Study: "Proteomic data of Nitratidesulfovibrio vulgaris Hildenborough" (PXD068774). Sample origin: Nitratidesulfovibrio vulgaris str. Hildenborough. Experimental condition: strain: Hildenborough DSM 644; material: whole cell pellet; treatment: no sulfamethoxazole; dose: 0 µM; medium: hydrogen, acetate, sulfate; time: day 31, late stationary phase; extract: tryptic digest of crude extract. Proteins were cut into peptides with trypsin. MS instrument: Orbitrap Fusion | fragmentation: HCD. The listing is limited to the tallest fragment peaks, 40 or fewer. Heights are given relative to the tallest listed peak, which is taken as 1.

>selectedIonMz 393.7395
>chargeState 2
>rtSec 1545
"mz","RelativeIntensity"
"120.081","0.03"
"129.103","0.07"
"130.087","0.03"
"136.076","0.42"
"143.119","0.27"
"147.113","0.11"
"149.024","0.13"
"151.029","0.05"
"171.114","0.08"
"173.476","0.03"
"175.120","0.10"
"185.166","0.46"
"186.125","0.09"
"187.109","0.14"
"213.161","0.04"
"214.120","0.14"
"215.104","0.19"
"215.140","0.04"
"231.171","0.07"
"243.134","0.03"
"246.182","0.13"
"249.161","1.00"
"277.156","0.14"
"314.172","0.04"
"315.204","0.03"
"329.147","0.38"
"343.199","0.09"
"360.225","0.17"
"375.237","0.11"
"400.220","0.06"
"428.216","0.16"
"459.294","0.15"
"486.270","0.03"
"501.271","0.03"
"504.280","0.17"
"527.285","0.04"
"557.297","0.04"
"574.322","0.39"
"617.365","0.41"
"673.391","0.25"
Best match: IVDVNVK 0.99
Molecular formula: C35H63N9O11; Precursor error: -0.3 ppm; Share of listed intensity explained: 40%; Protein: Pyruvate ferredoxin oxidoreductase, gamma subunit, putative (DVU_1947, Q72AP5); Organism: Nitratidesulfovibrio vulgaris; Neutral mass: 785.464 Da
Fragment ions:
- y1-H2O, 129.103
- y1-NH3, 130.087
- y1, 147.113
- a2, 185.166
- b2, 213.161
- y2, 246.182
- int VDV, 314.172
- int DVN, 329.147
- y3-NH3, 343.199
- y3, 360.225
- int VDVN, 428.216
- y4, 459.294
- y5-NH3, 557.297
- y5, 574.322
- y6, 673.391